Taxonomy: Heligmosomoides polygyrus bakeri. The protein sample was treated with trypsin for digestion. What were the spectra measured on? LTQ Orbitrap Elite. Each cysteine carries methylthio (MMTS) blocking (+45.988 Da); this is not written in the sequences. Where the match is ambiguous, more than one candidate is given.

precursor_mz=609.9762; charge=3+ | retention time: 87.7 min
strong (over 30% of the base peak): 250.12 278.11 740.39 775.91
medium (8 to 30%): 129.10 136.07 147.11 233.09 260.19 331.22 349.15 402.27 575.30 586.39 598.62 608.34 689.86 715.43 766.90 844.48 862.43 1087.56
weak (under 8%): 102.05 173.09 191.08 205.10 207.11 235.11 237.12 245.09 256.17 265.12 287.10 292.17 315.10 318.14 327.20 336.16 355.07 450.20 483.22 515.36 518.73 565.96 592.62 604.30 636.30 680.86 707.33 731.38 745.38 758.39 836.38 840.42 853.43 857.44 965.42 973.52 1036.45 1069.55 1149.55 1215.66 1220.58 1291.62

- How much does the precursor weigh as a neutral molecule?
  Taking the proton mass 1.00728 off the m/z and then multiplying by 3 gives 1826.907 Da.

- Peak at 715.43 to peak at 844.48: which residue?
  The observed gap, 129.05, agrees with the residue mass of glutamate (E), 129.04.

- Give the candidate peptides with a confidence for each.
  1. NYATYKNEEEALAALK [0.99]

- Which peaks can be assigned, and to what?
  immonium E	102.05
y1-H2O	129.10
immonium Y	136.07
int. AT	173.09
int. YA-CO	207.11
int. YA	235.11
int. TY-CO	237.12
a2	250.12
int. ALA	256.17
int. TY	265.12
b2	278.11
int. YK	292.17
int. YAT-H2O	318.14
int. ALAA	327.20
int. YAT	336.16
b3	349.15
y4	402.27
b4	450.20
y5	515.36
y6	586.39
precursor-NH3 3+	604.30
y11 2+	608.34
y12-H2O 2+	680.86
y12 2+	689.86
y7	715.43
y13-H2O 2+	731.38
y13 2+	740.39
y14-H2O 2+	766.90
y14 2+	775.91
y8	844.48
y15 2+	857.44
y9	973.52
y10-H2O	1069.55
y10	1087.56
y11	1215.66

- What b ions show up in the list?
  b2, b3 and b4.

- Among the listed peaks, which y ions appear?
  y4, y5, y6, y7, y8, y9, y10, y11, y12, y13, y14 and y15.

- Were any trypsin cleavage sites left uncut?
  The missed-cleavage count is 1, with no cut after K6.

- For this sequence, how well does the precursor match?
  m/z (calc) = 609.9756; error = +0.9 ppm.